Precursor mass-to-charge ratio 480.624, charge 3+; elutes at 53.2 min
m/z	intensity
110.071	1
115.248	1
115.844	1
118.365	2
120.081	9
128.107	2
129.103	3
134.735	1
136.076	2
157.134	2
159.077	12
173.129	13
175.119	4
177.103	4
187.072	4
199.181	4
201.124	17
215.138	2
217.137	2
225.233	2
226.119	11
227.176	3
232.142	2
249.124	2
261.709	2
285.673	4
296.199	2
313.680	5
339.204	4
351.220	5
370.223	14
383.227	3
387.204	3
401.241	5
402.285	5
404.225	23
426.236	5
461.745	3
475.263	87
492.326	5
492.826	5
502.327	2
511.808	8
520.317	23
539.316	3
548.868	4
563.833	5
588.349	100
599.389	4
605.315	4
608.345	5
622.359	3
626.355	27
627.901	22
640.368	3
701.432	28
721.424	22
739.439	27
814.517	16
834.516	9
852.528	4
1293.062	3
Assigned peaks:
175.119	y(1) +R
404.225	y(3) +TQ
475.263	y(4) +A
588.349	y(5) +L
701.432	y(6) +L
351.220	y(6)(2+)
814.517	y(7) +L
520.317	y(9)(2+) +PQ
563.833	y(10)(2+) +S
201.124	b(2) +VT
401.241	b(4) +IS
626.355	b(6) +PQ
739.439	b(7) +L
852.528	b(8) +L
387.204	y(3)-NH3
285.673	y(5)-H2O(2+)
511.808	y(9)-NH3(2+)
296.199	b(3)-H2O
383.227	b(4)-H2O
608.345	b(6)-H2O
721.424	b(7)-H2O
834.516	b(8)-H2O
173.129	a(2)
199.181	int. LL-CO
215.138	int. TI
226.119	int. PQ
227.176	int. LL
339.204	int. PQL
426.236	int. ISPQ
Proposed peptide: VTISPQLLLATQR [0.99]
Formula: C64H114N18O19 | Explained intensity: 77% | From protein: Metal transporter CNNM3 (CNNM3, Q8NE01) | Location: 490-502 | Organism: Homo sapiens | Neutral mass: 1438.850 Da | Residues the ladder does not order: V1-T2, P5-Q6, T11-Q12

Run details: Material from Homo sapiens was analysed. Proteins were subjected to digestion with trypsin. The experiment used HCD for fragmentation.